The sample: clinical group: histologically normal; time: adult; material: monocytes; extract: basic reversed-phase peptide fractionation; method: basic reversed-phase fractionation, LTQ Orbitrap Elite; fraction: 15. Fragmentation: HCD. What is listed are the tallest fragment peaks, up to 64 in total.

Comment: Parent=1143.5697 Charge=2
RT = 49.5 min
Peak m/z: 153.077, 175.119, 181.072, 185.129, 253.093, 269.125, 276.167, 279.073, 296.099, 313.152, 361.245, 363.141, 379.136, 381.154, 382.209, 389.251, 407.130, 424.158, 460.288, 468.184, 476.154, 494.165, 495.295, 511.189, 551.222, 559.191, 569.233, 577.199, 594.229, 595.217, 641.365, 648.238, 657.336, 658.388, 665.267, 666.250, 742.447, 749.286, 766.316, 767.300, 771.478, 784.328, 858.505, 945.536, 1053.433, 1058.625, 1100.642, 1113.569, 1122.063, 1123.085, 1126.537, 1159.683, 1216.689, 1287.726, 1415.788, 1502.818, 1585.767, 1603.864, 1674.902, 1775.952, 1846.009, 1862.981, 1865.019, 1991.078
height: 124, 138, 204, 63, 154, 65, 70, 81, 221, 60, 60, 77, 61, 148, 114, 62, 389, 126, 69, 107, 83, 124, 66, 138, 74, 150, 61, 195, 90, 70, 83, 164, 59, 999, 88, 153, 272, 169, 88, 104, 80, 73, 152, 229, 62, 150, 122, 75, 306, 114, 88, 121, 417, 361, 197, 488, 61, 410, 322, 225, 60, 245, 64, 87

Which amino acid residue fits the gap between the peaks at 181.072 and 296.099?
The spacing comes out at 115.027. That corresponds to aspartate (D), residue mass 115.027.

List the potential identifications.
1) [Carbamyl]-HDQSTATSQAGTLSSIPTALTR - 99%

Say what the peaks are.
a1 153.077
y1 175.119
b1 181.072
int. AL 185.129
y2 276.167
b2 296.099
y3 389.251
b3-NH3 407.130
b3 424.158
y4 460.288
b4-NH3 494.165
b4 511.189
b5-H2O 594.229
y6-NH3 641.365
y6 658.388
b6-H2O 665.267
b6-NH3 666.250
b7-H2O 766.316
b7-NH3 767.300
y7 771.478
b7 784.328
y8 858.505
y9 945.536
b10-NH3 1053.433
y10 1058.625
y12 1216.689
y13 1287.726
y14 1415.788
y15 1502.818
y16 1603.864
y17 1674.902
y18 1775.952
y19 1862.981

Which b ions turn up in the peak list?
b1, b2, b3, b4 and b7.

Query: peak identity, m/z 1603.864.
Identity of m/z 1603.864: y16 - the last 16 residues (TSQAGTLSSIPTALTR), charge 1+.

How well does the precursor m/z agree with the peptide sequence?
Taking 1143.5697 as the calculated m/z, the error equals 0.0 ppm.

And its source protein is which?
E3 ubiquitin-protein ligase HUWE1 (HUWE1, Q7Z6Z7), residues 2629 to 2650.